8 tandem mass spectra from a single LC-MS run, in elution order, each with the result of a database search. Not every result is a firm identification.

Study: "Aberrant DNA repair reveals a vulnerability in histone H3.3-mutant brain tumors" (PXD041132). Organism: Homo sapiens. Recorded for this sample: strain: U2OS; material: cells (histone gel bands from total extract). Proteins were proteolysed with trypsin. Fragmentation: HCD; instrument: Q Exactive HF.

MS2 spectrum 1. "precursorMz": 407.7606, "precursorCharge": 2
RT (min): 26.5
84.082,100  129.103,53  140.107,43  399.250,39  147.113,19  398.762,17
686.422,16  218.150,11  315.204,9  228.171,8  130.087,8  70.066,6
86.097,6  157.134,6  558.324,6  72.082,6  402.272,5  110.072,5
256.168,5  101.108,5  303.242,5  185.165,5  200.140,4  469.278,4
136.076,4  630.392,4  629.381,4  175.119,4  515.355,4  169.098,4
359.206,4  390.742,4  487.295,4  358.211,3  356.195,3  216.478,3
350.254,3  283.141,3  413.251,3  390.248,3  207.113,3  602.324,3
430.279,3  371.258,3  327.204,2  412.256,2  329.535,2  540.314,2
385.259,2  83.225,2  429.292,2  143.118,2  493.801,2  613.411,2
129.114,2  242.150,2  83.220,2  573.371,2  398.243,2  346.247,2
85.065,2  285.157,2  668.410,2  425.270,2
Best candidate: KGNLK[+56.0262]AK (0.65); K[+56.0262]GNLKAK (0.20)
Species: Homo sapiens
Fragment matches, assuming the first:
84.082: imm(K-NH3)
86.097: imm(L/I)
101.108: a1
129.103: y1-H2O
130.087: y1-NH3
147.113: y1
169.098: b2-NH3
200.140: y2-H2O
218.150: y2
283.141: b3-NH3
285.157: internal GNL
315.204: y5²⁺
385.259: a4
399.250: p-NH3²⁺
402.272: y3
412.256: internal NLK[+56.0262]
413.251: b4
469.278: internal GNLK[+56.0262]
515.355: y4
668.410: b6
686.422: y6

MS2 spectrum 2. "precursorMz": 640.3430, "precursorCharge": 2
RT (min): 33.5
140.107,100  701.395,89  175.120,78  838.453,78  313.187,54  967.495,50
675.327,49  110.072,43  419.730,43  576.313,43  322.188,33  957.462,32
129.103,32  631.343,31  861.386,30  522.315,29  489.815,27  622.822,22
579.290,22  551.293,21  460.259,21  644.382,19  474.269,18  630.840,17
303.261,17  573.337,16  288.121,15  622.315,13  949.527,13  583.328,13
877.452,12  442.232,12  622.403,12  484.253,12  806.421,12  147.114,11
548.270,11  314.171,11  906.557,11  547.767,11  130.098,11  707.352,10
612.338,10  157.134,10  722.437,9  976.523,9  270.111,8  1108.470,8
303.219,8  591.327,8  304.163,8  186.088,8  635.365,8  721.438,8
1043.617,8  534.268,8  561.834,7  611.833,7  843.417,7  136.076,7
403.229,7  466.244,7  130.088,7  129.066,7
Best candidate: GAK[+56.0262]EHGAVAVER (0.90)
Formula: C54H90N18O18 | Species: Homo sapiens
Fragment matches:
110.072: imm(H)
129.066: b2
175.120: y1
304.163: y2
313.187: b3
314.171: internal K[+56.0262]E
403.229: y3
419.730: y8²⁺
442.232: b4
474.269: y4
484.253: y9²⁺
551.293: a5
573.337: y5
576.313: y10²⁺
579.290: b5
611.833: y11²⁺
612.338: y11²⁺ 13C
631.343: p-H2O²⁺
644.382: y6
701.395: y7
707.352: b7
806.421: b8
838.453: y8
877.452: b9
967.495: y9
976.523: b10

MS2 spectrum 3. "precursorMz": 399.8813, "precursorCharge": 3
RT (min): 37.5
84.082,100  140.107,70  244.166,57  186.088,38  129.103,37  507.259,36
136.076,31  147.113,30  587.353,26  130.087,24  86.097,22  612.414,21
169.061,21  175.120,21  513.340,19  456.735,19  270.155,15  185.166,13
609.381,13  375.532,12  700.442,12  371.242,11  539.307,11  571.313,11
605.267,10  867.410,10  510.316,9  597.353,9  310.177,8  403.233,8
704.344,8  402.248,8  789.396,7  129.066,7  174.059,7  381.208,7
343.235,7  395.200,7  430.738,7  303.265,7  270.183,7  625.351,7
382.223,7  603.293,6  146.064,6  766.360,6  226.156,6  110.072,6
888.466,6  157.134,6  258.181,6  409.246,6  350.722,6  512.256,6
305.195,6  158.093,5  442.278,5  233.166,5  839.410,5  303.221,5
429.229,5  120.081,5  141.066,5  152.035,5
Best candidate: K[+56.0262]TTMRDVYK (0.75); [+56.0262]-KTTMRDVYK (0.15)
Species: Homo sapiens
Fragment matches, assuming the first:
84.082: imm(K-NH3)
129.103: y1-H2O
130.087: y1-NH3
136.076: imm(Y)
147.113: y1
157.134: a1
258.181: a2
310.177: y2
395.200: b6²⁺
409.246: y3
456.735: y7²⁺
507.259: y8²⁺
789.396: b6
888.466: b7

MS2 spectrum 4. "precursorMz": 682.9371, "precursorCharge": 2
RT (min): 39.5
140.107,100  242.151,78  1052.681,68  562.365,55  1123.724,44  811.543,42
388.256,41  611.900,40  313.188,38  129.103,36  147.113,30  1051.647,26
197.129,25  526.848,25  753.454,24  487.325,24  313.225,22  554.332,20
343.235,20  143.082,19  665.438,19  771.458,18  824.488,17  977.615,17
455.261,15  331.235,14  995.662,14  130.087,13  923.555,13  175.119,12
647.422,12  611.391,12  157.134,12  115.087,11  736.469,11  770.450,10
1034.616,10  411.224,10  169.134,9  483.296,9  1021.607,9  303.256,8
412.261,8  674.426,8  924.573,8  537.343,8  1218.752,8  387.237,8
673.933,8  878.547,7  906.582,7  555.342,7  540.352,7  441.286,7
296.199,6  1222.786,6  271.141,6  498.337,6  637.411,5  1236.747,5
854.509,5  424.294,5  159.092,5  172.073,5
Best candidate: AAVAGK[+56.0262]KPVVGK[+56.0262]K (0.90)
Formula: C63H113N17O16 | Species: Homo sapiens
Fragment matches:
115.087: a2
129.103: y1-H2O
130.087: y1-NH3
143.082: b2
147.113: y1
169.134: internal PV-CO
197.129: internal PV
242.151: b3
296.199: internal PVV
313.188: b4
313.225: y2-H2O
331.235: y2
388.256: y3
424.294: internal KPVV
441.286: internal AGK[+56.0262]K
487.325: y4
498.337: y8²⁺
526.848: y9²⁺
537.343: internal PVVGK[+56.0262]
554.332: b6
562.365: y10²⁺
611.900: y11²⁺
647.422: y12²⁺
673.933: p-H2O²⁺
674.426: p-NH3²⁺
811.543: y7
878.547: b9
977.615: b10
995.662: y8
1052.681: y9
1123.724: y10
1218.752: b12
1222.786: y11

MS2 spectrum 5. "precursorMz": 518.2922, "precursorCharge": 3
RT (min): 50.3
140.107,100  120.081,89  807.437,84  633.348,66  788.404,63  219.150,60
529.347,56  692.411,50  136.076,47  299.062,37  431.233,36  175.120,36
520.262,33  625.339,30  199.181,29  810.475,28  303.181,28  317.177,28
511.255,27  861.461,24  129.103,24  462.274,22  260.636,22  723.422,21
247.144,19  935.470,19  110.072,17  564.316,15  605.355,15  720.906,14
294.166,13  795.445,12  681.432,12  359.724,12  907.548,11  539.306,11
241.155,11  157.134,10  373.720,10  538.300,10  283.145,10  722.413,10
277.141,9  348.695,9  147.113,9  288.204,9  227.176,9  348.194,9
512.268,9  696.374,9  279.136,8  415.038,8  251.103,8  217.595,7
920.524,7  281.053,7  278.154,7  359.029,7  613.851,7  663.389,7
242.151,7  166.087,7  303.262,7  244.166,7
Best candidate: HRPELIDYGK[+56.0262]LR (0.90)
Formula: C70H113N21O19 | Species: Homo sapiens
Fragment matches:
110.072: imm(H)
136.076: imm(Y)
175.120: y1
260.636: b4²⁺
277.141: b2-NH3
288.204: y2
294.166: b2
317.177: b5²⁺
373.720: b6²⁺
431.233: b7²⁺
520.262: b4
529.347: y4
605.355: a5
633.348: b5
692.411: y5
807.437: y6
861.461: b7
920.524: y7

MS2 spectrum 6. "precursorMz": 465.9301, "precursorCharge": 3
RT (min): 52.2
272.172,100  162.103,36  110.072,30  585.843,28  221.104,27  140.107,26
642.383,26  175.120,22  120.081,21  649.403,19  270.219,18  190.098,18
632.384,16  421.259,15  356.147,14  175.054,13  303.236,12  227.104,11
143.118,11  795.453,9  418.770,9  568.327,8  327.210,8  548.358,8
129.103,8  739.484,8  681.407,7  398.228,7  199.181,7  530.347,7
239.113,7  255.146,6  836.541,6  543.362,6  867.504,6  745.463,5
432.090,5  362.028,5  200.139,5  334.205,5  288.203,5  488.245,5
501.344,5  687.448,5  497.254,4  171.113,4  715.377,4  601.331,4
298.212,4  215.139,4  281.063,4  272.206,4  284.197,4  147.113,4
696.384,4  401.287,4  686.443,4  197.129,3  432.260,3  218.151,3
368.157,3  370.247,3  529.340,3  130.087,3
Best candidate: VK[+56.0262]HFLNITDPR (0.85)
Formula: C64H102N18O17 | Species: Homo sapiens
Fragment matches:
110.072: imm(H)
120.081: imm(F)
175.120: y1
255.146: y2-NH3
272.172: y2
284.197: b2
398.228: b6²⁺
421.259: b3
488.245: y4
568.327: b4
601.331: y5
681.407: b5
715.377: y6
795.453: b6

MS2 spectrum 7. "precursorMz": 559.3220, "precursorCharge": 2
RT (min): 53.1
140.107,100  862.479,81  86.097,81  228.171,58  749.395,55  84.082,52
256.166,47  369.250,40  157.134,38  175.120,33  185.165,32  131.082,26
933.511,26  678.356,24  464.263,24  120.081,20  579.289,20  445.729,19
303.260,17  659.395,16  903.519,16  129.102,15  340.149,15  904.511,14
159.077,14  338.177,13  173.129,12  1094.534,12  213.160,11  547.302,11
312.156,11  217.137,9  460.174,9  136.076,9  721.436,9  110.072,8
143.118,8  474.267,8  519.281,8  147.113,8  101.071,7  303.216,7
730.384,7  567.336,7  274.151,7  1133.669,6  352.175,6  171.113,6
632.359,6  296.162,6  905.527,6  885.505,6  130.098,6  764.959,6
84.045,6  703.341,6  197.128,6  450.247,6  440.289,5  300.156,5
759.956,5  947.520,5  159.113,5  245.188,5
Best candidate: K[+56.0262]ALAVDAAFR (0.90)
Formula: C51H84N14O14 | Species: Homo sapiens
Fragment matches:
86.097: imm(L/I)
120.081: imm(F)
143.118: internal AV-CO
157.134: a1
171.113: internal AV
175.120: y1
228.171: a2
256.166: b2
369.250: b3
440.289: b4
464.263: y4
579.289: y5
678.356: y6
749.395: y7
862.479: y8
933.511: y9

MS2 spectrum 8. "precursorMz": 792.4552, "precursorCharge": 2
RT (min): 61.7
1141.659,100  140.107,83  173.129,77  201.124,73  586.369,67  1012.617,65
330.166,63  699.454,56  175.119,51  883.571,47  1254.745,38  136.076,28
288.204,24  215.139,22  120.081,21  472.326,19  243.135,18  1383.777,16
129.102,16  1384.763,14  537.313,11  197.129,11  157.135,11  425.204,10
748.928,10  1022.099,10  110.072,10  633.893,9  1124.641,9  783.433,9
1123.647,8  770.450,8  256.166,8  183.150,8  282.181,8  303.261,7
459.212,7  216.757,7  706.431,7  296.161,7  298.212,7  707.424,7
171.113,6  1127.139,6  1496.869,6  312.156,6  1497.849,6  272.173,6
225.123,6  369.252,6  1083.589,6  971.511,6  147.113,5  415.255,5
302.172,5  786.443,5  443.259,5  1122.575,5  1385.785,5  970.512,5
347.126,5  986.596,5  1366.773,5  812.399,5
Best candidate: SLEIEEK[+56.0262]INK[+56.0262]IR (0.90)
Formula: C70H122N18O23
Fragment matches:
173.129: a2
175.119: y1
201.124: b2
215.139: internal LE-CO
225.123: internal LE-H2O
243.135: internal LE
288.204: y2
298.212: internal K[+56.0262]I
302.172: a3
312.156: b3-H2O
330.166: b3
472.326: y3
586.369: y4
699.454: y5
883.571: y6
1012.617: y7
1123.647: y8-H2O
1124.641: y8-NH3
1141.659: y8
1254.745: y9
1366.773: y10-NH3
1383.777: y10
1496.869: y11